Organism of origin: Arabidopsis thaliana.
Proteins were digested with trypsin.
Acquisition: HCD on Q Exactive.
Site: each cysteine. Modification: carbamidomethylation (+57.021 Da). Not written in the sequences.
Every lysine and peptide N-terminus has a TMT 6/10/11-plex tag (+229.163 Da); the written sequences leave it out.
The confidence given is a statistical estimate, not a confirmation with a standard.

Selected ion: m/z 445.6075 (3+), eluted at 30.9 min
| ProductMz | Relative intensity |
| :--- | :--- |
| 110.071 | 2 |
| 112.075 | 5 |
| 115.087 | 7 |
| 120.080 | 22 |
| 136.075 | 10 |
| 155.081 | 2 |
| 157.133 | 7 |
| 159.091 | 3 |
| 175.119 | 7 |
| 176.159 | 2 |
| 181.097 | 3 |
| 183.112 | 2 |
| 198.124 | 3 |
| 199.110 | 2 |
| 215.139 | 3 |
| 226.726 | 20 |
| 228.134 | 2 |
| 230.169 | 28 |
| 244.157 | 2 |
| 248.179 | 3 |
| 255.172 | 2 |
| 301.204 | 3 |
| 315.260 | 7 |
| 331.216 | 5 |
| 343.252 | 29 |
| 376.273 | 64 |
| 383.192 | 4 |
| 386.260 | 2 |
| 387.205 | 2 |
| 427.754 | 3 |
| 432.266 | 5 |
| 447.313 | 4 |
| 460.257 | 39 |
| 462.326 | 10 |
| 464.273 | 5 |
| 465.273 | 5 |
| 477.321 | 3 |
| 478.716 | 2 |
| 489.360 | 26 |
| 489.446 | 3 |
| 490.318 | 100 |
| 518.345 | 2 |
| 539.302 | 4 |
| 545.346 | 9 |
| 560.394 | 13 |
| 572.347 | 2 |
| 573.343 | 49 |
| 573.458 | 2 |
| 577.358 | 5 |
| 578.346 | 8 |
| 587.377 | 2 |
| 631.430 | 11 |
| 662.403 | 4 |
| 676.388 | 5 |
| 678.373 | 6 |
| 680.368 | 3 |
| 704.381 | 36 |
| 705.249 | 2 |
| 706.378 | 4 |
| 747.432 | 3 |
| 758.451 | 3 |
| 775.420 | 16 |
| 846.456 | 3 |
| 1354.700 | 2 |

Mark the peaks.
376.273 → y(1)
573.343 → b(3)
460.257 → b(2)
704.381 → b(4)
230.169 → whole tag
489.360 → y(2)
775.420 → b(5)
560.394 → y(3)
631.430 → y(4)
545.346 → a(3)
331.216 → b(1)
676.388 → a(4)
432.266 → a(2)
846.456 → b(6)
747.432 → a(5)
387.205 → int(LMAA)

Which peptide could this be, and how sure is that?
TELMAALK
Certainty: very high
Other possibilities: none

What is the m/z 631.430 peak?
The peak at m/z 631.430 is y(4): the last 4 residues (AALK), charge 1+.

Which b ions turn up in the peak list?
b1, b2, b3, b4, b5 and b6.